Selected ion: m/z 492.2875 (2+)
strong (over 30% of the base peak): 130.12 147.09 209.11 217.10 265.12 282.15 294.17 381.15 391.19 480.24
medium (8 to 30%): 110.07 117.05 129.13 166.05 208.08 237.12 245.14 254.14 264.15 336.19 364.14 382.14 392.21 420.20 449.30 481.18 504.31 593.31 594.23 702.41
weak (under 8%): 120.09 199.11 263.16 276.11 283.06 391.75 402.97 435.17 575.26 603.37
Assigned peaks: 147.09 -> y1 +K; 294.17 -> y2 +F; 391.19 -> y3 +P; 504.31 -> y4 +I; 603.37 -> y5 +V; 702.41 -> y6 +V; 420.20 -> y7++ +H; 282.15 -> b2 +[Carbamidomethyl]-SH; 381.15 -> b3 +V; 480.24 -> b4 +V; 593.31 -> b5 +I; 129.13 -> y1-H2O; 130.12 -> y1-NH3; 276.11 -> y2-H2O; 264.15 -> b2-H2O; 364.14 -> b3-NH3; 575.26 -> b5-H2O; 117.05 -> a1; 254.14 -> a2; 110.07 -> immonium H; 120.09 -> immonium F; 382.14 -> b3 isotope; 481.18 -> b4 isotope; 594.23 -> b5 isotope
Candidate: [Carbamidomethyl]-SHVVIPFK
Chance of being right: 0.85
Other possibilities: something unlisted [0.15]
Modifications: carbamidomethylation on the N-terminus
Elemental formula: C47H74N12O11
Precursor mass error: +0.5 ppm
Observed mass: 982.560 Da

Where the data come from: Digestion enzyme: trypsin. These are HCD spectra. Low-resolution MS/MS; allow 0.5 m/z on fragment masses.